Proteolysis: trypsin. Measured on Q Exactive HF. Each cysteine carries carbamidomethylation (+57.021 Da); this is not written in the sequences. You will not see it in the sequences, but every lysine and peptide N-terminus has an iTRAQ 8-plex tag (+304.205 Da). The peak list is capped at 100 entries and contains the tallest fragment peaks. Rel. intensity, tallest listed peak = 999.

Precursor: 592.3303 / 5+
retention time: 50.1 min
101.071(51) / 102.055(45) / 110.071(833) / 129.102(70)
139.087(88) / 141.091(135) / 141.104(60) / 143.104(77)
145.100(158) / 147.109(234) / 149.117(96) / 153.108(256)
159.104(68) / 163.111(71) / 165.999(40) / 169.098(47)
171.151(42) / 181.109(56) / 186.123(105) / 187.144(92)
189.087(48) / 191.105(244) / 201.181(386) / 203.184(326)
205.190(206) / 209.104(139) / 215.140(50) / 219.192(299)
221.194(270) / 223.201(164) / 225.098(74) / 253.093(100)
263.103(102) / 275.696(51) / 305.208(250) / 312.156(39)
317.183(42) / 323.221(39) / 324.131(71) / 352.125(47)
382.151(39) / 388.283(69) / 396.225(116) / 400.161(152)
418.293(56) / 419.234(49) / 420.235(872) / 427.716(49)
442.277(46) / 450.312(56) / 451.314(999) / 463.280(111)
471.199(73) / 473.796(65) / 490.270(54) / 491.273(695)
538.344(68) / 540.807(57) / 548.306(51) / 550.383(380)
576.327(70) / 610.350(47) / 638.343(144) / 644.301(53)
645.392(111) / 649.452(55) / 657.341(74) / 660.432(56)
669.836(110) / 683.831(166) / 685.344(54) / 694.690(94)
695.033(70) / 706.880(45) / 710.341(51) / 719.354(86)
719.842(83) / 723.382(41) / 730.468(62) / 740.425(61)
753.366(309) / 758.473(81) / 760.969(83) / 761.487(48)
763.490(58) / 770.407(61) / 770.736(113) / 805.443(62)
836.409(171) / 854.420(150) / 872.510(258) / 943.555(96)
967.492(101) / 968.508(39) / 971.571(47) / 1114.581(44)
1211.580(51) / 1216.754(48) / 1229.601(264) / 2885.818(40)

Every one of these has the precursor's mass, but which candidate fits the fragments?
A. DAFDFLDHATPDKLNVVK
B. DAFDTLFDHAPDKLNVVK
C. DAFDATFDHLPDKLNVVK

B fits best. Ion types: b and y; matched: 12 for A, 17 for B and 13 for C.

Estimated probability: 99%
Peak labels: 110.071 Imm-H; 169.098 int(AP); 181.109 int(HA-28); 187.144 int(TL-28); 209.104 int(HA); 215.140 int(TL); 225.098 int(DH-28); 253.093 int(DH); 263.103 int(FD); 275.696 y2^2+; 324.131 int(DHA); 400.161 int(FDH); 420.235 b1; 451.314 y1; 463.280 a2; 471.199 int(FDHA); 491.273 b2; 550.383 y2; 610.350 a3; 638.343 b3; 649.452 y3; 660.432 int(KLN); 683.831 b9^2+; 694.690 b13^3+; 710.341 b10-18^2+; 719.354 b10^2+; 753.366 b4; 758.473 int(PDKL); 763.490 y4; 770.407 b15^3+; 770.736 b15^3+ iso1; 836.409 b5-18; 854.420 b5; 872.510 int(PDKLN); 967.492 b6; 1114.581 b7; 1211.580 b8-18; 1229.601 b8